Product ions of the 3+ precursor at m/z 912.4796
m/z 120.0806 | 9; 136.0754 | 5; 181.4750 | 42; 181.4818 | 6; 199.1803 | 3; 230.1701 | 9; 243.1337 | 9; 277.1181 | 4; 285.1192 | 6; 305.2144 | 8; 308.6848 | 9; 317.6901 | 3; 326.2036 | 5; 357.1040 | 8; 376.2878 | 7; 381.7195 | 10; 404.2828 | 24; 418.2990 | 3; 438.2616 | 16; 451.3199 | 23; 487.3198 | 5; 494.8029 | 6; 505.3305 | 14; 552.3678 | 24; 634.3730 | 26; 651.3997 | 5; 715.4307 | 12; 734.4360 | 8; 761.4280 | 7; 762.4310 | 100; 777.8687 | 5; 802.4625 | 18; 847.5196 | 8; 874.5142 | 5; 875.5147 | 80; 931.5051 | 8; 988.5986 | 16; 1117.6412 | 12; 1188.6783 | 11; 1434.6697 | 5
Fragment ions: 451.3199 y1 | 552.3678 y2 | 715.4307 y3 | 802.4625 y4 | 931.5051 y5 | 1434.6697 y10 | 404.2828 b1 | 505.3305 b2 | 634.3730 b3 | 762.4310 b4 | 875.5147 b5 | 988.5986 b6 | 1117.6412 b7 | 1188.6783 b8 | 487.3198 b2-18 | 376.2878 a1 | 734.4360 a4 | 847.5196 a5 | 243.1337 int. IE | 277.1181 int. FE | 357.1040 int. SN[-17.0265]GD | 120.0806 imm. F | 136.0754 imm. Y | 305.2144 cleaved tag
Possible peptides:
- [+304.2071]-VTEQLIEAISN[-17.0265]GDFESYTK[+304.2071]	moderate
Observed mass: 2734.417 Da

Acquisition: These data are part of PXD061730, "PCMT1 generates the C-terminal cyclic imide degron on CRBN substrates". The study covers Homo sapiens and Mus musculus. Urea lysis, reduction and alkylation, methanol-chloroform precipitation, Lys-C/trypsin digestion, TMTpro 16-plex labelling, high-pH reverse-phase fractionation into 20 pooled fractions, LC-MS/MS on an Orbitrap Eclipse. Experimental condition: run type: fraction series; material: hippocampus; tmt channels: wild type and Crbn knockout mice (4 each); fraction: 14. Protease for the digest: trypsin. Recorded with HCD fragmentation (instrument: Orbitrap Eclipse).